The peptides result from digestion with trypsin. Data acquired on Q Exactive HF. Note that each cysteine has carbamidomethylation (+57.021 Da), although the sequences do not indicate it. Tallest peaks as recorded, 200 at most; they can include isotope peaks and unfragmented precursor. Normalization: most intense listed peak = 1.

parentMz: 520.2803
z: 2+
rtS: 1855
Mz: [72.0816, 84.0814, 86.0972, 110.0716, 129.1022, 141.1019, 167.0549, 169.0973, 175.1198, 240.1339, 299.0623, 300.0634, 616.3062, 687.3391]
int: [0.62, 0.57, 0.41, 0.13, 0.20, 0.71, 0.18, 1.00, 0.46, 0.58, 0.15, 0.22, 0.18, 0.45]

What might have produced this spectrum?
APAIAASPADR
Match confidence: very strong

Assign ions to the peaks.
immonium L/I: 86.0972
a2: 141.1019
b2: 169.0973
y1: 175.1198
b3: 240.1339
y6: 616.3062
y7: 687.3391

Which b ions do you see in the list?
b2 and b3.

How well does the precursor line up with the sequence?
Theoretical m/z = 520.2802, thus error = +0.2 ppm.

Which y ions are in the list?
y1, y6 and y7.